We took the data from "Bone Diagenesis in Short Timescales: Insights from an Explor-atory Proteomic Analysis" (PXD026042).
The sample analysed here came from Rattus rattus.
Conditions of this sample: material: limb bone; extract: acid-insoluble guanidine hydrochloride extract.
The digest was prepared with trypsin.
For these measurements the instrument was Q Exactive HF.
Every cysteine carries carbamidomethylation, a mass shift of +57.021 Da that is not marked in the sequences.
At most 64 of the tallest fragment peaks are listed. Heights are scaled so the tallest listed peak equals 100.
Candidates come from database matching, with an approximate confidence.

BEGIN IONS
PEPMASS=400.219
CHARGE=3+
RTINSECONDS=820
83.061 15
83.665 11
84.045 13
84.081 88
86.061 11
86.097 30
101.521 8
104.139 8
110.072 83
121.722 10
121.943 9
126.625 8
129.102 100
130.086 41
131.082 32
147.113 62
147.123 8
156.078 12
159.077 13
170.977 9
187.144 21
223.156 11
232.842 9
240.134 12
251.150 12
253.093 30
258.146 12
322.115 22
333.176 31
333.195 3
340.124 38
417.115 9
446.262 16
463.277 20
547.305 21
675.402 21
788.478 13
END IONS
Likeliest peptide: ASDHLKTLGEK
Probability: 99%
Modified residues: none; Matched intensity: 81%; Backbone bonds with an ion: 8 of 10; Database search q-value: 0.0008; Protein match: Apolipoprotein A-I (Apoa1, P04639); Protein positions: 213-223; Precursor neutral mass: 1197.635 Da; Order not fixed by the main ion series: A1-S2, G9-E10
Peak labels: 84.045 is immonium E-H2O; 84.081 is immonium K-NH3; 86.097 is immonium L/I; 110.072 is immonium H; 129.102 is y1-H2O; 130.086 is y1-NH3; 131.082 is a2; 147.113 is y1; 159.077 is b2; 223.156 is int. HL-CO; 251.150 is int. HL; 253.093 is int. DH; 258.146 is y2-H2O; 322.115 is int. SDH-H2O; 333.176 is y3; 340.124 is int. SDH; 446.262 is y4; 463.277 is y8++; 547.305 is y5; 675.402 is y6; 788.478 is y7